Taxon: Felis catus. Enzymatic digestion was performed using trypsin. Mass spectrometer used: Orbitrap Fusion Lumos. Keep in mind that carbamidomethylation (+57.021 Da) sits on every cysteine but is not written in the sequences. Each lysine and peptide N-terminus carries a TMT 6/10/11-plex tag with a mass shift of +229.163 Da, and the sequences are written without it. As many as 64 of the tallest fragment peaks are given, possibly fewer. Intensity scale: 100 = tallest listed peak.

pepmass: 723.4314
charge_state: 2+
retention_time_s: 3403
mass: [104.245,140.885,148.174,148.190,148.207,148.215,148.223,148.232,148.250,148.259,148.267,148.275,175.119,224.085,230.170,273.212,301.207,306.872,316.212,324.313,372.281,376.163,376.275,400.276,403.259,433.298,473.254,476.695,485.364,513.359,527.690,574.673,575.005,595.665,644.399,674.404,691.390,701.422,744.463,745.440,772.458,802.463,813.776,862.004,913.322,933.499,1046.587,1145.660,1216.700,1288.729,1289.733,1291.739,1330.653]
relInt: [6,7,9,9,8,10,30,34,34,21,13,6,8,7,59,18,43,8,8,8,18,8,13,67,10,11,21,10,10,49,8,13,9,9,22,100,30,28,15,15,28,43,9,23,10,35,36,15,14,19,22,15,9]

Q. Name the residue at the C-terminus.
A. Lysine, written K.

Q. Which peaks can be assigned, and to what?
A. y1 +K 376.275; y2 +G 433.298; y5 +PGS 674.404; y6 +A 745.440; y7 +G 802.463; y8 +M 933.499; y9 +I 1046.587; y10 +V 1145.660; b1 +A 301.207; b2 +V 400.276; b3 +I 513.359; b4 +M 644.399; b5 +G 701.422; b6 +A 772.458; a1 273.212; a2 372.281; a3 485.364; a6 744.463; intact tag 230.170

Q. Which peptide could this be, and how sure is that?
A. AVIMGAPGSGK (99%)

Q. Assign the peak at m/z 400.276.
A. m/z 400.276 is due to b2, that is, the first 2 residues (AV), charge 1+.